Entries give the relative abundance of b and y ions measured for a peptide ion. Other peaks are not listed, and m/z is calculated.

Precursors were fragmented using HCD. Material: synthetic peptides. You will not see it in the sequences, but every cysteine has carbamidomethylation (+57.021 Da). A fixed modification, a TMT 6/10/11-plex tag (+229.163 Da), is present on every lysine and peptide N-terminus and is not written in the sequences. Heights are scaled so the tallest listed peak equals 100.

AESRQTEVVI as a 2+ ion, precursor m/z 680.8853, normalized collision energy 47
516.270 / 100% b7++; 430.250 / 72% b2
301.207 / 43% b1; 517.282 / 34% b3
673.383 / 25% b4; 231.170 / 20% y2
451.748 / 13% b6++; 1031.532 / 13% b7
132.102 / 12% y1; 931.521 / 12% y8
565.804 / 9% b8++; 401.224 / 8% b5++
615.338 / 3% b9++; 1060.563 / 3% y9
844.489 / 2% y7; 902.489 / 2% b6
1130.600 / 2% b8

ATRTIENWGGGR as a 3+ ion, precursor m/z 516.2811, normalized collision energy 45
175.119 / 100% y1; 346.183 / 99% y4
646.306 / 45% y6; 301.207 / 42% b1
532.263 / 42% y5; 402.255 / 34% b2
775.348 / 33% y7; 508.290 / 22% b7++
289.162 / 21% y3; 888.432 / 18% y8
279.682 / 17% b3++; 451.269 / 14% b6++
989.480 / 13% y9; 232.140 / 12% y2
330.206 / 9% b4++; 386.748 / 7% b5++
1015.573 / 5% b7; 145.085 / 4% y3++
901.530 / 3% b6; 629.841 / 2% b9++

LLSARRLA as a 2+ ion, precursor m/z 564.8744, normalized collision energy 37
463.809 / 100% b6++; 520.351 / 18% b7++
343.254 / 13% b1; 359.240 / 13% y3
770.509 / 11% b5; 203.139 / 8% y2
456.338 / 7% b2; 543.370 / 6% b3
385.758 / 5% b5++; 614.407 / 4% b4
786.494 / 4% y7; 673.410 / 3% y6
586.378 / 2% y5; 393.751 / 1% y7++

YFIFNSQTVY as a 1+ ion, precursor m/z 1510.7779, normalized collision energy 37
540.302 / 100% b2; 393.234 / 63% b1
653.386 / 53% b3; 800.454 / 23% b4
914.497 / 21% b5; 1001.529 / 9% b6
1129.588 / 7% b7; 1230.636 / 3% b8

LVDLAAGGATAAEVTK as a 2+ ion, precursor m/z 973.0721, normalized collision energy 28
557.350 / 100% b3; 741.471 / 50% b5
812.508 / 41% b6; 670.434 / 38% b4
477.323 / 36% y2; 343.254 / 35% b1
442.323 / 35% b2; 376.276 / 31% y1
1133.636 / 27% y10; 576.392 / 23% y3
1204.673 / 21% y11; 1388.795 / 19% y13
948.556 / 18% y7; 869.529 / 16% b7
776.472 / 15% y5; 1275.711 / 15% y12
997.588 / 13% b9; 705.434 / 12% y4
847.509 / 12% y6; 1076.615 / 11% y9
926.551 / 9% b8; 1019.593 / 7% y8
1098.636 / 7% b10; 1369.752 / 6% b13
1503.822 / 6% y14; 1169.673 / 4% b11
1240.710 / 4% b12; 1602.890 / 4% y15
1468.821 / 3% b14; 1569.869 / 1% b15

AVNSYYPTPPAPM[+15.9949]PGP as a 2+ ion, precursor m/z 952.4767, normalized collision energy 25
270.145 / 100% y3; 514.233 / 43% y5
779.376 / 34% y8; 1125.578 / 33% b8
927.477 / 31% b6; 1390.720 / 31% b11
173.092 / 8% y2; 764.414 / 8% b5
1634.809 / 8% b13; 116.071 / 6% y1
977.476 / 6% y10; 601.351 / 3% b4
400.276 / 2% b2; 417.180 / 2% y4
1024.530 / 2% b7

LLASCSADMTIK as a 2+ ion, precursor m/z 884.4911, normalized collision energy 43
343.254 / 100% b1; 376.276 / 71% y1
456.338 / 68% b2; 527.375 / 38% b3
1047.534 / 30% b8; 489.360 / 27% y2
721.448 / 27% y4; 590.407 / 19% y3
614.407 / 19% b4; 774.438 / 11% b5
836.475 / 10% y5; 861.470 / 10% b6
1178.575 / 7% b9; 994.544 / 6% y7
1279.622 / 5% b10; 907.512 / 4% y6
932.507 / 4% b7; 1425.728 / 4% y11
1154.575 / 3% y8; 1241.607 / 3% y9
1312.644 / 3% y10

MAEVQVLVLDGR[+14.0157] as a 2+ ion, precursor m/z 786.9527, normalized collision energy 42
246.156 / 100% y2; 561.290 / 36% b3
788.417 / 26% b5; 361.211 / 21% b1
189.135 / 16% y1; 660.359 / 16% b4
432.248 / 15% b2; 887.486 / 11% b6
1000.570 / 5% b7; 686.420 / 3% y6
474.267 / 2% y4; 573.336 / 2% y5
785.488 / 2% y7; 913.547 / 2% y8
1012.615 / 2% y9; 1212.695 / 2% y11
1141.658 / 1% y10

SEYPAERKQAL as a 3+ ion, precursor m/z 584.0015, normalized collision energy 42
446.245 / 100% b2; 609.308 / 88% b3
317.202 / 27% b1; 652.880 / 24% y9++
422.782 / 23% y5++; 571.348 / 18% y8++
777.398 / 14% b5; 132.102 / 12% y1
688.456 / 12% y4; 717.401 / 9% y10++
531.775 / 8% b7++; 906.441 / 7% b6
1141.689 / 7% y8; 203.139 / 6% y2
706.361 / 5% b4; 487.303 / 3% y6++
1062.542 / 3% b7; 331.198 / 2% y3
710.403 / 2% b8++; 844.557 / 2% y5
1044.636 / 1% y7

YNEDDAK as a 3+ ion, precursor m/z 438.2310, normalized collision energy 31
376.276 / 100% y1; 447.313 / 75% y2
507.276 / 74% b2; 562.340 / 62% y3
677.367 / 28% y4; 636.319 / 10% b3
751.346 / 9% b4; 806.409 / 2% y5

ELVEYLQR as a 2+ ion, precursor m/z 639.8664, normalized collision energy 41
700.408 / 100% b4; 175.119 / 65% y1
359.213 / 46% b1; 472.297 / 44% b2
571.365 / 39% b3; 863.471 / 37% b5
579.325 / 28% y4; 920.520 / 20% y7
807.436 / 10% y6; 708.367 / 9% y5
303.178 / 8% y2; 976.555 / 7% b6
416.262 / 6% y3

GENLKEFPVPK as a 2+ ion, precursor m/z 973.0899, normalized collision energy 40
473.328 / 100% y2; 1129.662 / 32% b6
1000.619 / 20% b5; 530.277 / 18% b3
1276.730 / 17% b7; 638.869 / 16% b7++
565.335 / 15% b6++; 669.450 / 13% y4
376.276 / 11% y1; 643.361 / 11% b4
416.234 / 9% b2; 687.395 / 7% b8++
816.518 / 6% y5; 1373.783 / 5% b8
1472.851 / 5% b9; 736.929 / 4% b9++
287.192 / 3% b1; 500.813 / 3% b5++
572.397 / 3% y3; 945.561 / 3% y6
651.913 / 2% y7++; 708.455 / 1% y8++
765.476 / 1% y9++; 1302.819 / 1% y7